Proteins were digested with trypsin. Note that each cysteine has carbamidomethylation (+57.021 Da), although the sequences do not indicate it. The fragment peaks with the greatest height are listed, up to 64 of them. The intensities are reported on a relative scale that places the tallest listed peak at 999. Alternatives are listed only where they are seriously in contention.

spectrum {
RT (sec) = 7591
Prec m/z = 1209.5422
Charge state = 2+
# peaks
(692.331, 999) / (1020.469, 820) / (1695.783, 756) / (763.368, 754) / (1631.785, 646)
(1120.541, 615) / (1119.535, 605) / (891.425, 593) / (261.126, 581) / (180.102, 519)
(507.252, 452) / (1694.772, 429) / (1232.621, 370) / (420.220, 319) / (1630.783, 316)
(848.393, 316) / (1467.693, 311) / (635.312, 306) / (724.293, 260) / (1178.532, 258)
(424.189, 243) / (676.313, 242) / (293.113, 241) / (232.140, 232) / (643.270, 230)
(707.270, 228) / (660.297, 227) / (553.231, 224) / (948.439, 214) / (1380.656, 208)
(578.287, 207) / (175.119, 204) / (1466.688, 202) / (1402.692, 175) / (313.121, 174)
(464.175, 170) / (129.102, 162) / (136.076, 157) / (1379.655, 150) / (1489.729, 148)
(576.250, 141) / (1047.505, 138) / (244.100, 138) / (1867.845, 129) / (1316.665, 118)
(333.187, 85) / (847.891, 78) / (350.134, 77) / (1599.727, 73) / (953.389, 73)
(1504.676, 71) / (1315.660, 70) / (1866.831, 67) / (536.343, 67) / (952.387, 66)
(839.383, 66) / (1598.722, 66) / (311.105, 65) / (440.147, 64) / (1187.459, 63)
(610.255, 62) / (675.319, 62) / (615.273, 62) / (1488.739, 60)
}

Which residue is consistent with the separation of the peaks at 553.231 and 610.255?
The peaks are 57.024 apart, matching glycine (G) with residue mass 57.021.

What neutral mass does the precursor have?
Subtract 1.00728 from the m/z and multiply the result by 2: 2417.070 Da.

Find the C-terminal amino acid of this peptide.
Arginine, symbol R.

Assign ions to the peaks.
y1 at 175.119 | y2 at 232.140 | y3 at 333.187 | y4 at 420.220 | y5 at 507.252 | y6 at 578.287 | y7 at 635.312 | y8 at 692.331 | y9 at 763.368 | y10 at 891.425 | y11 at 1020.469 | y12 at 1119.535 | y13 at 1232.621 | y14 at 1379.655 | y15 at 1466.688 | y17 at 1694.772 | y17++ at 847.891 | b2 at 261.126 | b3 at 424.189 | b4 at 553.231 | b5 at 610.255 | b6 at 724.293 | b8 at 952.387 | y14-CH4SO at 1315.660 | y15-CH4SO at 1402.692 | y17-CH4SO at 1630.783 | y17-NH3++ at 839.383 | b6-CH4SO at 660.297 | b6-NH3 at 707.270 | int YE at 293.113 | int M[Oxidation]Y at 311.105 | int YEG at 350.134 | int M[Oxidation]YE at 440.147 | int YEGN at 464.175 | int PMSM[Oxidation]I at 576.250 | int PMSM[Oxidation]IV at 675.319 | immonium Y at 136.076 | b8 13C at 953.389 | y12 13C at 1120.541 | y14 13C at 1380.656 | y15 13C at 1467.693 | y17 13C at 1695.783

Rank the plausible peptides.
LM[Oxidation]YEGNPMSM[Oxidation]IVEQAGGASSTGR [high]

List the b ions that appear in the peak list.
b2, b3, b4, b5, b6 and b8.